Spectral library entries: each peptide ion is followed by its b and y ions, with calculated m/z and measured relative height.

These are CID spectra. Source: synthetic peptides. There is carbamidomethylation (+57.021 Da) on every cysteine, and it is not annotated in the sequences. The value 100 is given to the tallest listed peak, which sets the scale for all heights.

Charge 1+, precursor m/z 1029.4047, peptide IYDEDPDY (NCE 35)
916.321 3 y7
848.331 28 b7
753.257 10 y6
733.304 5 b6
638.230 3 y5
636.251 100 b5
521.224 4 b4
509.188 18 y4
394.161 46 y3
392.182 6 b3

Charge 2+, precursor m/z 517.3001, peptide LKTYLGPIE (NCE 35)
920.509 4 y8
886.540 58 b8
792.414 54 y7
773.456 5 b7
691.366 7 y6
676.403 12 b6
619.381 97 b5
528.303 13 y5
506.297 13 b4
460.758 2 y8^2+
443.773 13 b8^2+
415.219 100 y4
387.231 5 b7^2+
358.197 12 y3
343.234 3 b3
261.145 4 y2
242.186 18 b2
148.060 3 y1

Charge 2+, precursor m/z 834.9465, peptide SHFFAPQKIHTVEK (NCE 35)
1444.795 15 y12
1393.738 8 b12
1297.726 30 y11
1294.669 6 b11
1193.621 13 b10
1150.658 30 y10
1079.621 100 y9
1056.562 8 b9
982.568 2 y8
943.478 6 b8
854.509 6 y7
815.383 4 b7
791.430 11 y13^2+
761.894 47 b13^2+
726.414 11 y6
722.901 41 y12^2+
697.372 11 b12^2+
687.325 4 b6
649.367 2 y11^2+
647.838 3 b11^2+
613.330 20 y5
597.314 4 b10^2+
590.272 56 b5
575.833 3 y10^2+
540.314 3 y9^2+
519.235 20 b4
476.271 7 y4
375.224 6 y3
372.167 33 b3
276.155 3 y2

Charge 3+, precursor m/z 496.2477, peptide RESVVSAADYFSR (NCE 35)
916.416 9 y8
915.453 10 b9
829.384 4 y7
800.426 3 b8
758.347 33 y6
729.389 17 b7
687.310 80 y5
658.352 12 b6
656.812 6 b12^2+
613.296 30 b11^2+
572.283 41 y4
571.320 25 b5
557.780 1 y10^2+
539.762 40 b10^2+
508.246 7 y9^2+
472.251 13 b4
458.712 47 y8^2+
458.230 27 b9^2+
415.196 11 y7^2+
409.219 41 y3
400.717 100 b8^2+
379.677 15 y6^2+
373.183 1 b3
365.198 45 b7^2+
344.158 6 y5^2+
329.680 3 b6^2+
286.151 9 b2
262.151 15 y2
175.119 5 y1

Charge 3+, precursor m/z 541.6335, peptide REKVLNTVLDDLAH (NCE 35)
997.495 3 y9
940.557 2 b8
883.452 9 y8
841.489 4 b7
782.404 23 y7
740.441 14 b6
734.412 29 b13^2+
733.896 2 y13^2+
698.893 12 b12^2+
683.336 100 y6
669.375 9 y12^2+
642.351 49 b11^2+
626.398 17 b5
605.327 1 y11^2+
584.838 21 b10^2+
570.252 30 y5
527.324 16 b9^2+
513.314 37 b4
499.251 6 y9^2+
470.782 16 b8^2+
455.225 20 y4
442.230 6 y8^2+
421.248 5 b7^2+
414.246 8 b3
391.706 4 y7^2+
370.724 8 b6^2+
342.172 3 y6^2+
340.198 13 y3
313.703 3 b5^2+
286.151 4 b2
228.116 4 y4^2+
227.114 7 y2
156.077 8 y1

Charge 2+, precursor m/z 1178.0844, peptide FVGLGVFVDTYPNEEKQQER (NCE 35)
1938.919 4 y16
1923.949 2 b17
1881.898 2 y15
1782.829 23 y14
1667.795 1 b15
1635.761 23 y13
1538.753 12 b14
1536.693 49 y12
1421.666 62 y11
1320.618 29 y10
1198.614 3 b11
1157.555 100 y9
1060.502 5 y8
1055.016 44 y18^2+
1035.551 2 b10
1026.505 4 y17^2+
969.963 21 y16^2+
946.459 4 y7
941.453 7 y15^2+
934.503 13 b9
891.918 16 y14^2+
819.476 7 b8
818.384 7 y13^2+
817.416 13 y6
768.850 1 y12^2+
720.408 7 b7
711.336 3 y11^2+
688.374 17 y5
660.813 1 y10^2+
573.340 7 b6
560.279 6 y4
474.271 4 b5
432.220 4 y3
417.250 1 b4

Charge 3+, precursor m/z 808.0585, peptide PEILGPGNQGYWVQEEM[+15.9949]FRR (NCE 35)
1163.058 4 y19^2+
1098.536 28 y18^2+
1041.994 49 y17^2+
1011.468 3 y7
985.452 100 y16^2+
956.942 67 y15^2+
908.415 2 y14^2+
879.904 2 y13^2+
822.883 2 y12^2+
758.854 3 y11^2+
510.292 4 b5
453.271 6 b4
340.187 13 b3
227.103 1 b2

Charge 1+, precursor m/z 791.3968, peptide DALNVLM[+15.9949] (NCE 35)
676.370 2 y6
626.351 100 b6
605.333 15 y5
513.267 96 b5
492.249 24 y4
414.198 13 b4
378.206 9 y3
300.155 4 b3
279.137 13 y2

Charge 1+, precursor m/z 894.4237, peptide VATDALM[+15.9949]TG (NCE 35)
819.392 47 b8
724.318 33 y7
718.344 100 b7
623.271 5 y6
571.309 58 b6
508.244 8 y5
458.225 8 b5
437.206 16 y4
387.187 4 b4
324.122 8 y3

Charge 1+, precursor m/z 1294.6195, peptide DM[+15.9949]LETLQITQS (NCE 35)
1189.577 57 b10
1179.593 10 y10
1061.518 42 b9
1032.557 3 y9
960.471 100 b8
919.473 2 y8
847.387 22 b7
790.430 4 y7
719.328 17 b6
689.383 3 y6
606.244 3 b5
576.299 8 y5
505.196 2 b4